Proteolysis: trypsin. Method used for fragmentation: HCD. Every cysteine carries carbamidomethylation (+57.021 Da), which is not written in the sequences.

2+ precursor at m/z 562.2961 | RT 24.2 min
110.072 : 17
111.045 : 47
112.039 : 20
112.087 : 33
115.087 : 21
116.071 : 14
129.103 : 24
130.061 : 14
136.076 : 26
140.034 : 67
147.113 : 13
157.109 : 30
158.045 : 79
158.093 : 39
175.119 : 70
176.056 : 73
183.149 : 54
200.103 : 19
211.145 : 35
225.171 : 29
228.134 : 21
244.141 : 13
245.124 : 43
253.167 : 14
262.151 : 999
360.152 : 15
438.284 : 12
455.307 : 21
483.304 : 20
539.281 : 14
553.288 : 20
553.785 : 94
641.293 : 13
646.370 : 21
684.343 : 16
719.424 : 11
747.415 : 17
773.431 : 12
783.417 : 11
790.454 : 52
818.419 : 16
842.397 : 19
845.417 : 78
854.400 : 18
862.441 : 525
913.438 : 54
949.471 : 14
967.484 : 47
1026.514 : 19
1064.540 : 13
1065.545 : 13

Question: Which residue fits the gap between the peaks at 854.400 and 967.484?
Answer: Gap of 113.084 observed, consistent with residue mass 113.084 for leucine or isoleucine (L/I).

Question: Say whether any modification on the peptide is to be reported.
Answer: No modifications to list.

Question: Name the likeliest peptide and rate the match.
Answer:
- RLNVYTDSR: 99%

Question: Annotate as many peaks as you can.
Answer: y1+ +R = 175.12, y2+ +S = 262.15, y5+ +YTD = 641.29, y7+ +NV = 854.40, y8+ +L = 967.48, b4+ = 483.30, b5+ +Y = 646.37, b6+ +T = 747.42, b7+ +D = 862.44, b8+ +S = 949.47, y1-H2O+ = 157.11, y1-NH3+ = 158.09, y2-H2O+ = 244.14, y2-NH3+ = 245.12, y3-NH3+ = 360.15, b2-NH3+ = 253.17, b7-NH3+ = 845.42, a4+ = 455.31, a6+ = 719.42, precursor-H2O++ = 553.29, precursor-NH3++ = 553.79, internal-LN = 228.13, Imm-R-NH3 = 112.09, Imm-Y = 136.08

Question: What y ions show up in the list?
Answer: y1, y2, y5, y7 and y8.

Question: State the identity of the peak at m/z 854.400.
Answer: The ion observed at m/z 854.400 is y7+. It represents the last 7 residues (NVYTDSR), charge 1+.

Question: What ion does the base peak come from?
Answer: The peak at m/z 262.151 is the ion y2+, which here means the last 2 residues (SR), charge 1+.